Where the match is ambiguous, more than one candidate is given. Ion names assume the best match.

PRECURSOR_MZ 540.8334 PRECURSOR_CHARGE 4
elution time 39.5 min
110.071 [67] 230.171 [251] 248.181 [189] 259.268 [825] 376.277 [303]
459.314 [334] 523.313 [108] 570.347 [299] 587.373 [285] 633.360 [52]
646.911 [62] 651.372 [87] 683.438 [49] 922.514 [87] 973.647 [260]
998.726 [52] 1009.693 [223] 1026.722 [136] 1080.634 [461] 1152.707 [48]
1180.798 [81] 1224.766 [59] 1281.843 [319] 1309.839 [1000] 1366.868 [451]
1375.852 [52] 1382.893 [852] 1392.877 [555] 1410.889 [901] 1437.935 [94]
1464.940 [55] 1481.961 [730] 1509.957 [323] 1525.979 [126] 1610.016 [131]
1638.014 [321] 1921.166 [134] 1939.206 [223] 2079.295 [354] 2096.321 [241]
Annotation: {"y1 +K(tmt)": 376.277, "y2 +M(ox)": 523.313, "y3 +Q": 651.372, "b5": 1026.722, "b7 +PG": 1180.798, "b8 +E": 1309.839, "b9 +T": 1410.889, "b10 +V": 1509.957, "b11 +Q": 1638.014, "y2-CH4SO": 459.314, "y3-CH4SO": 587.373, "y3-H2O": 633.360, "b5-NH3": 1009.693, "b8-NH3++": 646.911, "b9-H2O": 1392.877, "a5": 998.726, "a8": 1281.843, "a9": 1382.893, "a10": 1481.961, "a11": 1610.016, "cleaved tag": 230.171}
Rank 1: (tmt)-RLIGK(tmt)PGETVQM(ox)K(tmt)
Match confidence: 0.99
Other candidates: none found
Mass error: -1.1 ppm | Matched intensity: 64% | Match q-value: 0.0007 | Source protein: Signal peptidase I T (sipT, P71013) | Residues: 94-106 | Organism: Bacillus subtilis | Neutral mass: 2159.304 Da | Residues whose order the peaks leave open: R1-K5, P6-G7

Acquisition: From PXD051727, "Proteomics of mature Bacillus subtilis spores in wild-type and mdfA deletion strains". organism=Bacillus subtilis PY79. Experimental condition: strain: PY79; material: mature spores; extract: high pH reversed-phase peptide fraction; fraction: 7. Digestion of the proteins employed trypsin. The instrument was Orbitrap Fusion.